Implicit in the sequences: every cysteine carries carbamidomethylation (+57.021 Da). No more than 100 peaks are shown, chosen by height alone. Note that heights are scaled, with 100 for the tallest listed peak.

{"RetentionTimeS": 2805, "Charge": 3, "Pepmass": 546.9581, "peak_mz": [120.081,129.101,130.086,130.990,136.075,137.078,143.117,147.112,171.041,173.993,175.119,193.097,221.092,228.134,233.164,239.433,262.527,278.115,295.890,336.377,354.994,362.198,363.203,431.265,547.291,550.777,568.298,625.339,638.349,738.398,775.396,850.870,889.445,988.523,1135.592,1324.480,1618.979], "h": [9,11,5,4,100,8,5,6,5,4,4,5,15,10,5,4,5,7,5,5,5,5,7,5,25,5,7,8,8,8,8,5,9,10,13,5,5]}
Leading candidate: YGGILFVNHYLTNK
Reliability: firm, 99%
Error: -2.5 ppm
Intensity explained: 69%
From protein: RING-type domain-containing protein (C09E7.8, H2KYM7)
Residues: 246-259
Peaks accounted for:
147.112 → y1
362.198 → y3
638.349 → y5
775.396 → y6
889.445 → y7
988.523 → y8
1135.592 → y9
568.298 → y9(2+)
738.398 → y13(2+)
221.092 → b2
278.115 → b3
129.101 → y1-H2O
130.086 → y1-NH3
193.097 → a2
228.134 → internal GGI
431.265 → internal GILF
120.081 → F immonium
136.075 → Y immonium
137.078 → Y immonium+i

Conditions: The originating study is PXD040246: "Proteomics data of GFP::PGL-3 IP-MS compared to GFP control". Sample: Caenorhabditis elegans. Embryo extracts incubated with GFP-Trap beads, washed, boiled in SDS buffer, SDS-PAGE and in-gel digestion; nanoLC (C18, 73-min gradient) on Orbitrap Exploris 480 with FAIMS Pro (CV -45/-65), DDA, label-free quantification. Sample details: material: embryos; treatment: heat stress (26 °C); extract: GFP-Trap immunoprecipitation. The peptides result from digestion with trypsin. Fragment spectra were generated by HCD and measured on Orbitrap Exploris 480.